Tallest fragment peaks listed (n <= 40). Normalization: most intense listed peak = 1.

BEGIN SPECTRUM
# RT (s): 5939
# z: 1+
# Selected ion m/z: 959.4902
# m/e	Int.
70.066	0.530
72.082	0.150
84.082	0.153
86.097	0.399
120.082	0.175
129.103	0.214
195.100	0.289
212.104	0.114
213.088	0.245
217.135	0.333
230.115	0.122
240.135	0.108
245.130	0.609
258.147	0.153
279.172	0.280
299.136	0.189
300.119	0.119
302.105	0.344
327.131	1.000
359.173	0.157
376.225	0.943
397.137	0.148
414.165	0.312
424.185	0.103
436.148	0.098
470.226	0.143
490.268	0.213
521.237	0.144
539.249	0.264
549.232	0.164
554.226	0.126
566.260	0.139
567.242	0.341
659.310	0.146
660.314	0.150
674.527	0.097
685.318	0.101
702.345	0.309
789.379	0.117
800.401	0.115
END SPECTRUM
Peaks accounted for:
279.172	y2 +FL
376.225	y3 +P
490.268	y4 +N
702.345	y6 +PD
789.379	y7 +S
258.147	b3 +GLS
470.226	b5 +PD
685.318	y6-NH3
566.260	b6-H2O
567.242	b6-NH3
300.119	internal SPD
327.131	internal PDN
359.173	internal NPF
414.165	internal SPDN
424.185	internal PDNP
70.066	Imm-P
86.097	Imm-L/I
120.082	Imm-F
Candidates, best first:
1) GLSPDNPFL: 99%
Mods: none
Monoisotopic mass: 958.4760 Da
Mass error: +7.2 ppm
Intensity explained: 56%
Bonds covered: 5 of 8
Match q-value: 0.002
From protein: Ectonucleoside triphosphate diphosphohydrolase 7 (ENTPD7, Q9NQZ7)
Residues: 344-352
Order taken from the database: G1-L2, P4-D5, F8-L9

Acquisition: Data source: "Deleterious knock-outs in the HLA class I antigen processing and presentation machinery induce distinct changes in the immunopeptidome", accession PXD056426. The biological source of the sample is Homo sapiens. Recorded for this sample: strain: HAP1; material: cultured cells; extract: HLA class I immunopeptides (W6/32 immunoprecipitation). Digestion enzyme: none used. Precursors were fragmented using HCD; instrument: Q Exactive HF.